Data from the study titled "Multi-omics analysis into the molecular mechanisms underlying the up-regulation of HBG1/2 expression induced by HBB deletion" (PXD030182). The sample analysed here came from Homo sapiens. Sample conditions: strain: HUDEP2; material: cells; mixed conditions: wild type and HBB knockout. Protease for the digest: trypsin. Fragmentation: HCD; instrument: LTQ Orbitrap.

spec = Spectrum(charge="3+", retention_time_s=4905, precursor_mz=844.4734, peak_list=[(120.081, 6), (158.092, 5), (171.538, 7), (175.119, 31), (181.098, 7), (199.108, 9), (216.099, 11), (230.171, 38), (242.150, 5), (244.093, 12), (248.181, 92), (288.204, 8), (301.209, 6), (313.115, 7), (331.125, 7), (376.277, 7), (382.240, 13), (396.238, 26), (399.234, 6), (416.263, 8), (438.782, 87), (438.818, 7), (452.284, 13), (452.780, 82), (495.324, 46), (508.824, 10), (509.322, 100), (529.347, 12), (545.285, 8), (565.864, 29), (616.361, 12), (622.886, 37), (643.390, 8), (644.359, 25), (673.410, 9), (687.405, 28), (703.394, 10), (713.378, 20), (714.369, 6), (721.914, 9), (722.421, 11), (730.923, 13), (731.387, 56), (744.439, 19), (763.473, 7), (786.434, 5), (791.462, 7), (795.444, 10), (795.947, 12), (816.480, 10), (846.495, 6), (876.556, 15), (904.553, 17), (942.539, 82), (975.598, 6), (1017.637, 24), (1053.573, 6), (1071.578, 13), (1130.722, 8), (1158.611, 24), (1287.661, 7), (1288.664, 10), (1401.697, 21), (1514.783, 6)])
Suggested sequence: ETLATGHFMSVINILMQLRK(tmt) (35%)
Neutral mass: 2530.398 Da
Explained peaks: 509.322 is y6++, 452.780 is y5++, 230.171 is intact tag, 622.886 is y8++, 565.864 is y7++, 1017.637 is y6, 1401.697 is b13, 904.553 is y5, 1130.722 is y7, 763.473 is y11-H2O++, 376.277 is y1, 1514.783 is b14, 120.081 is imm F